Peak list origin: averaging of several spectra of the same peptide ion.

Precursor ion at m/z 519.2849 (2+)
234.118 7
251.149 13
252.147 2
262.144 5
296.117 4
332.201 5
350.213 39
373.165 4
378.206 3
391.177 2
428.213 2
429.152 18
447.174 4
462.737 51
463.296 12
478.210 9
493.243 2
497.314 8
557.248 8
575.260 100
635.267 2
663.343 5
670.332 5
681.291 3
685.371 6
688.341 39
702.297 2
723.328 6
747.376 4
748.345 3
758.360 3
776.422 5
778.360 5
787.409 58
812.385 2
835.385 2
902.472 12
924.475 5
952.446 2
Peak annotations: y3 +EDK 391.177; y4 +S 478.210; y5 +P 575.260; y6 +I 688.341; y7 +V 787.409; y8 +H 924.475; y8++ 462.737; b2 +IH 251.149; b3 +V 350.213; b4 +I 463.296; b7 +PSE 776.422; y3-H2O 373.165; y5-H2O 557.248; y6-H2O 670.332; b3-H2O 332.201; PSED internal 429.152
Putative peptide: IHVIPSEDK (prob. 99%)
Theoretical neutral mass: 1036.5553 Da
Explained intensity: 80%
Cleavages seen: 7 of 8
Residues whose order the peaks leave open: D8-K9

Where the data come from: The sample is from Zea mays. Fragmentation: CID.